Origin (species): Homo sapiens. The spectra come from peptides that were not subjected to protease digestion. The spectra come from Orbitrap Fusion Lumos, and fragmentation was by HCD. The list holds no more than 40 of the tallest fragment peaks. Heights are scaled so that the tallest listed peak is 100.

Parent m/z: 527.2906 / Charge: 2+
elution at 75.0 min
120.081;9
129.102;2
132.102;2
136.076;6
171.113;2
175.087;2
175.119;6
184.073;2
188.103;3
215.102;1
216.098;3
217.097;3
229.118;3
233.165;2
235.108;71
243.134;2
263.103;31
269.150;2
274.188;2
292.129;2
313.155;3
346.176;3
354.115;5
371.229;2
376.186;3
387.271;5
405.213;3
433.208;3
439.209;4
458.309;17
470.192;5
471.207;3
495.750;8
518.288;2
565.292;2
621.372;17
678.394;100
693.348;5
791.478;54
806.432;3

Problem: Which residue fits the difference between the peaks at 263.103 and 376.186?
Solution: Gap 113.083: leucine or isoleucine (L/I), residue mass 113.084.

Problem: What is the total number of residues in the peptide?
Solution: 9 residues.

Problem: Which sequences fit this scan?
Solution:
* DFLGYAIVR - firm, 99%

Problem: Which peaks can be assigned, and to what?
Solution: y1 (175.119), y2 (274.188), y3 (387.271), y4 (458.309), y5 (621.372), y6 (678.394), y7 (791.478), b2 (263.103), b3 (376.186), b4 (433.208), a2 (235.108), a4 (405.213), precursor-H2O^2 (518.288), internal-LG (171.113), internal-GYA (292.129), F immonium (120.081), Y immonium (136.076)

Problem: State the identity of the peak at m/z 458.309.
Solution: Assignment for m/z 458.309: y4, i.e. the last 4 residues (AIVR), charge 1+.